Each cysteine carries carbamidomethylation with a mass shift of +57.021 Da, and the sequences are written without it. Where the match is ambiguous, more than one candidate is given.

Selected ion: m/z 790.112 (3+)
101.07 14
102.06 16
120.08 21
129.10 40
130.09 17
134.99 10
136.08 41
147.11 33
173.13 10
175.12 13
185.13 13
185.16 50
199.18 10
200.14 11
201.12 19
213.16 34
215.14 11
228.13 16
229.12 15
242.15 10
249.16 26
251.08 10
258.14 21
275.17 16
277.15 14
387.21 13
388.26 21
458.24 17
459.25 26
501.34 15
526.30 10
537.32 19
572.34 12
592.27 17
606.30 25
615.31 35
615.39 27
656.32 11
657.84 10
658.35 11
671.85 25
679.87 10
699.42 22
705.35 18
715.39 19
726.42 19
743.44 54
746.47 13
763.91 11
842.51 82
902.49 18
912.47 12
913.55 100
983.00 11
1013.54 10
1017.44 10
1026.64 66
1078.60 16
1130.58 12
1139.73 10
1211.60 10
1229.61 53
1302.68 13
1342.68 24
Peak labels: y1 +K at 147.11 | y2 +Q at 275.17 | y3 +L at 388.26 | y4 +L at 501.34 | y5 +N at 615.39 | y6 +Q at 743.44 | y7 +V at 842.51 | y8 +A at 913.55 | y9 +L at 1026.64 | y10 +I at 1139.73 | y19++ at 1078.60 | b2 +LV at 213.16 | b6 at 656.32 | b8 +KQ at 912.47 | b9 +T at 1013.54 | b11 +SE at 1229.61 | b11++ at 615.31 | b12 +I at 1342.68 | b12++ at 671.85 | b14++ +LA at 763.91 | y1-H2O at 129.10 | y1-NH3 at 130.09 | y2-NH3 at 258.14 | y6-NH3 at 726.42 | b11-H2O at 1211.60 | b11-H2O++ at 606.30 | a2 at 185.16 | LA internal at 185.13 | AK internal at 200.14 | VE-CO internal at 201.12 | VQ internal at 228.13 | VE internal at 229.12 | LQ internal at 242.15 | immonium Q at 101.07 | immonium E at 102.06
Top hit: LVEENAKQTSEILAVQNLLQK
Confidence in the match: confident, 99%
Alternatives: nothing close
Molecular formula: C103H178N28O35
Monoisotopic mass: 2367.3009 Da
Explained intensity: 68%
Bonds covered: 14 of 20
Taxon: Homo sapiens
Measured neutral mass: 2367.314 Da
Residues whose order the peaks leave open: L1-V2, E3-A6, K7-Q8, S10-E11

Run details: The sample under study is from Homo sapiens. Tandem mass spectra were obtained by HCD.